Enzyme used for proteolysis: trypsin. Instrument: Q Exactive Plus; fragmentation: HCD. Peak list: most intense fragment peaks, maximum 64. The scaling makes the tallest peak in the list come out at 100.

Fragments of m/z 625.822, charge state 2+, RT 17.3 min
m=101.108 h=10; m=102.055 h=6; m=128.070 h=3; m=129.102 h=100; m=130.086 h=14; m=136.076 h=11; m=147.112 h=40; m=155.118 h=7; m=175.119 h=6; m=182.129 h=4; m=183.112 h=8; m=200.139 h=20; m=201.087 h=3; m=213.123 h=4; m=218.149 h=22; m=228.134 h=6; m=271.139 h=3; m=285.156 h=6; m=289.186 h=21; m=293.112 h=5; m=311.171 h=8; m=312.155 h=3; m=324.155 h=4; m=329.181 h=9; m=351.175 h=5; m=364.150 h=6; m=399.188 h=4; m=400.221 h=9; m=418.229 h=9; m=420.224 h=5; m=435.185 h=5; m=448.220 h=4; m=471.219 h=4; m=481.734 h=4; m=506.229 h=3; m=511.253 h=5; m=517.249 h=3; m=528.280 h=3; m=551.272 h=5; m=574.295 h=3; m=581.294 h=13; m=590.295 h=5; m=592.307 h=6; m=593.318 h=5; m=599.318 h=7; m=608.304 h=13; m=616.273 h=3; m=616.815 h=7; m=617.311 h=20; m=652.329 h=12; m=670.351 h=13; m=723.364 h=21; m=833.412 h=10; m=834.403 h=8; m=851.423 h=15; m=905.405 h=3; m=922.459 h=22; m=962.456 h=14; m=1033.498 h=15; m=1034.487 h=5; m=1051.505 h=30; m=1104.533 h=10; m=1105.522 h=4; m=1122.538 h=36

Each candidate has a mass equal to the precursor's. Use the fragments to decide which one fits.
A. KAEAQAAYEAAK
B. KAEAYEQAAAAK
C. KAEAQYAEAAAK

A: KAEAQAAYEAAK. Counting the matched b and y ions gives 23 for A, 15 for B and 17 for C.

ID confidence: secure, 99%
Assigned peaks: 147.112 is y1, 218.149 is y2, 289.186 is y3, 418.229 is y4, 581.294 is y5, 652.329 is y6, 723.364 is y7, 851.423 is y8, 922.459 is y9, 1051.505 is y10, 1122.538 is y11, 200.139 is b2, 329.181 is b3, 400.221 is b4, 528.280 is b5, 599.318 is b6, 670.351 is b7, 833.412 is b8, 962.456 is b9, 481.734 is b9++, 1033.498 is b10, 517.249 is b10++, 1104.533 is b11, 129.102 is y1-H2O, 130.086 is y1-NH3, 834.403 is y8-NH3, 1034.487 is y10-NH3, 1105.522 is y11-NH3, 182.129 is b2-H2O, 183.112 is b2-NH3, 311.171 is b3-H2O, 312.155 is b3-NH3, 511.253 is b5-NH3, 101.108 is a1, 616.815 is precursor-H2O++, 617.311 is precursor-NH3++, 201.087 is int AE, 271.139 is int AQA, 293.112 is int YE, 364.150 is int AYE, 435.185 is int AAYE, 102.055 is imm(E), 136.076 is imm(Y)